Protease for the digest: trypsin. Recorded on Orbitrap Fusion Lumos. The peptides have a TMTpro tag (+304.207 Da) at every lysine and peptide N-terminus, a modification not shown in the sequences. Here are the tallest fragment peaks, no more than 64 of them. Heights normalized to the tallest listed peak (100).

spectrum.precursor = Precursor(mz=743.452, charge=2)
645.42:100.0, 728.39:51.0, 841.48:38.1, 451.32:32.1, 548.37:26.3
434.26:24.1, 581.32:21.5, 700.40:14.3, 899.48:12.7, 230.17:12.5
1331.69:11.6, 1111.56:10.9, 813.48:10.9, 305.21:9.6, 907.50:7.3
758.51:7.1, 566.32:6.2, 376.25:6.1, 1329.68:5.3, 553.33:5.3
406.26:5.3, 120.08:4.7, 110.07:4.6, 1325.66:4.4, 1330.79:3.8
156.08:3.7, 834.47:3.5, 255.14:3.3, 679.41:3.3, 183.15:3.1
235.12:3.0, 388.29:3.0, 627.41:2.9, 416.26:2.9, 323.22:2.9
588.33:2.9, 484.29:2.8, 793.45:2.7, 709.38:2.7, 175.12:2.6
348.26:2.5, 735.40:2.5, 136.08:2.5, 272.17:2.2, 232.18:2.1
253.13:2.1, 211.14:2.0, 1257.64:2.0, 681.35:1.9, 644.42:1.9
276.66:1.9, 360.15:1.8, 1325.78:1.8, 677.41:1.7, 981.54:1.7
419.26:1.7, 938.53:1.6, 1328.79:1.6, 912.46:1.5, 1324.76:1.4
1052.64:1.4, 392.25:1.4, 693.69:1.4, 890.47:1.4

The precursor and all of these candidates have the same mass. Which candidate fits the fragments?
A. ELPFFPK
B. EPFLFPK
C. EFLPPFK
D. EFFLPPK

Answer: D

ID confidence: 99%
Assignments:
* 120.08 = imm(F)
* 183.15 = LP-CO internal
* 211.14 = LP internal
* 305.21 = cleaved tag
* 406.26 = a1
* 434.26 = b1
* 451.32 = y1
* 548.37 = y2
* 553.33 = a2
* 581.32 = b2
* 627.41 = y3-H2O
* 645.42 = y3
* 700.40 = a3
* 728.39 = b3
* 758.51 = y4
* 813.48 = a4
* 841.48 = b4
* 938.53 = b5
* 1052.64 = y6